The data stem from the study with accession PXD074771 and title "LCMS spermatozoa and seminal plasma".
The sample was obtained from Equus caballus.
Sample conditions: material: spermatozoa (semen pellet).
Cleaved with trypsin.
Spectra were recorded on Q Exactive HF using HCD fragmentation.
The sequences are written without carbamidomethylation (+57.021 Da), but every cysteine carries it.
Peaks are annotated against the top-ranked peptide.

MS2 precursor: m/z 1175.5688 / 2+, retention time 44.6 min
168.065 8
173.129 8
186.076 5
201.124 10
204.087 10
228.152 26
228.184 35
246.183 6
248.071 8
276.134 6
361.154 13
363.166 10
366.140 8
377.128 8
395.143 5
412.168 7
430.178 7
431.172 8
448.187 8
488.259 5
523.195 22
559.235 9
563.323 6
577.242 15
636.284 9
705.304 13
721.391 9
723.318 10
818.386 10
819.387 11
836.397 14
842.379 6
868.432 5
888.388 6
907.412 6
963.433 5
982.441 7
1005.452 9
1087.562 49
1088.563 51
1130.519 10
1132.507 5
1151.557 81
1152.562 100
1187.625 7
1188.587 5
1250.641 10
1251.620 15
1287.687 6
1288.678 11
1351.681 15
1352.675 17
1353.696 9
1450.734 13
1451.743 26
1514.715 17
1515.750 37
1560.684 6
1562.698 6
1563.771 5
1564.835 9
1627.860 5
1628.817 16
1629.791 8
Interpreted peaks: 246.18 y2, 563.32 y5, 721.39 y7, 868.43 y8, 1151.56 y10, 1250.64 y11, 1351.68 y12, 1514.72 y13, 201.12 b2, 361.15 b3, 448.19 b4, 723.32 b6, 836.40 b7, 1087.56 y10-CH4SO, 1287.69 y12-CH4SO, 1450.73 y13-CH4SO, 430.18 b4-H2O, 577.24 b5-H2O, 705.30 b6-H2O, 818.39 b7-H2O, 982.44 b8-NH3, 173.13 a2, 363.17 internal-SFQ, 431.17 internal-PWM[Oxidation], 523.20 internal-CSFQ, 1088.56 y10-CH4SO 13C, 1152.56 y10 13C, 1352.68 y12 13C
Call: TVCSFQIYTVPWM[Oxidation]GTMSVVK
Confidence in the match: 0.99
Competing matches: none close
Mods: oxidation on M13
Monoisotopic mass: 2349.1207 Da
Precursor error: +1.0 ppm
Explained intensity: 59%
Protein: Cystatin C (CST3, A0A3Q2I5T2)
Protein's organism: Equus caballus
Stretches of unproven order: T1-V2, F5-Q6, P11-W12, G14-T15, M16-V18, V19-K20